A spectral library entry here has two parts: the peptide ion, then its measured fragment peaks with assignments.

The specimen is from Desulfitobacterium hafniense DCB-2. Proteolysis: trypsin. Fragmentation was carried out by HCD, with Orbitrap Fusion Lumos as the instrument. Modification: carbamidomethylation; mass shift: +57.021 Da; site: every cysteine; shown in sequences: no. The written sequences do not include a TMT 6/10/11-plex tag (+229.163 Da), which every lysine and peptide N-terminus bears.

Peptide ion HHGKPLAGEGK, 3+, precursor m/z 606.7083
110.072; 7 "immonium H"
173.150; 8
176.161; 13
178.254; 16
188.161; 7
230.171; 100 "whole tag"
339.236; 18 "a1"
367.232; 37 "b1"
415.289; 8 "y2-H2O"
433.300; 23 "y2"
445.793; 16
459.790; 23 "b4^2"
476.296; 8 "a2"
504.291; 16 "b2"
550.862; 7
552.349; 10 "internal HGK"
564.859; 11 "b6^2"
578.340; 9
601.036; 7 "p-NH3^3"
619.365; 25 "y4"
629.906; 8
657.915; 16 "y9^2"
658.417; 27
690.403; 26 "y5"
726.445; 35 "y10^2"
726.946; 56 "y10^2+i"
760.447; 8
761.447; 9
794.974; 8
795.476; 17
803.487; 9 "y6"
822.483; 9
830.495; 22
830.995; 72
900.540; 65 "y7"
1156.696; 7
1157.697; 11
1294.756; 14
1502.854; 13
1504.852; 11
Reliability: very strong

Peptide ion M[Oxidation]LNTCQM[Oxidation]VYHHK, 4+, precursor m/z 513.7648
110.072; 53 "immonium H"
133.044; 23 "immonium C(cam)"
136.077; 17 "immonium Y"
143.111; 20
199.653; 13
230.172; 75 "whole tag"
248.162; 11
257.173; 37 "y2^2"
280.161; 22
285.214; 17
301.132; 18 "internal YH"
313.210; 26
321.680; 12
325.703; 42 "y3^2"
344.191; 12
353.197; 18
376.279; 100 "y1"
377.209; 82 "b1"
407.235; 20 "y4^2"
426.295; 24 "b2-CH4SO"
456.770; 15 "y5^2"
462.298; 10 "a2"
471.648; 15
490.294; 42 "b2"
496.283; 15
498.289; 20 "y6-CH4SO^2"
505.291; 10
530.288; 14 "y6^2"
540.339; 48 "b3-CH4SO"
553.313; 16
553.806; 42
580.370; 13
585.806; 18 "y7-NH3^2"
604.337; 41 "b3"
623.376; 11
641.387; 11 "b4-CH4SO"
642.334; 12
650.399; 44 "y3"
705.386; 13 "b4"
813.463; 26 "y4"
Reliability: very strong

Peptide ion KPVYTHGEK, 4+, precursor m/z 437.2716
110.072; 78 "immonium H"
136.077; 18 "immonium Y"
167.094; 3 "internal HG-CO"
169.135; 9 "internal PV-CO"
195.089; 5 "internal HG"
197.130; 7 "internal PV"
230.172; 43 "whole tag"
239.116; 3 "internal TH"
280.223; 19
294.220; 21 "b1^2"
342.747; 5 "b2^2"
350.206; 16 "y4^2"
376.280; 30 "y1"
378.285; 35
386.250; 3
392.282; 54 "b3^2"
429.308; 5
430.306; 5
432.316; 4
433.314; 5
451.820; 4
459.817; 42
473.315; 3
473.815; 61 "b4^2"
487.313; 4 "y2-H2O"
502.326; 14
502.348; 3
505.324; 19 "y2"
510.342; 27
515.334; 22 "b5-H2O^2"
523.843; 3
524.340; 35 "b5^2"
530.320; 4
544.335; 3 "y3-H2O"
559.439; 3 "a1"
561.343; 3
562.346; 100 "y3"
587.435; 10 "b1"
699.406; 12 "y4"
800.455; 4 "y5"
Reliability: very strong

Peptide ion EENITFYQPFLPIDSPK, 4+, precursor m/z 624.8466
120.082; 68 "immonium F"
136.077; 60 "immonium Y"
178.248; 18
178.254; 100
183.151; 37 "internal LP-CO"
201.125; 12
211.146; 21 "internal LP"
217.135; 29 "internal PF-CO"
230.172; 66 "whole tag"
231.114; 13
237.170; 13 "y2^2"
245.130; 28 "internal PF"
277.087; 12
359.216; 18 "b1"
376.279; 77 "y1"
414.295; 22
471.317; 20
473.333; 45 "y2"
487.312; 12
505.322; 13
548.280; 22
560.367; 24 "y3"
561.370; 52
584.402; 33
597.399; 15
602.304; 47 "b3"
656.423; 15
662.380; 17
664.900; 20
665.400; 27
675.393; 27 "y4"
715.389; 21 "b4"
731.469; 21
785.467; 23
798.425; 22 "b5-H2O"
816.437; 28 "b5"
833.522; 19
885.532; 23 "y6"
932.504; 16
963.507; 26 "b6"
Reliability: very strong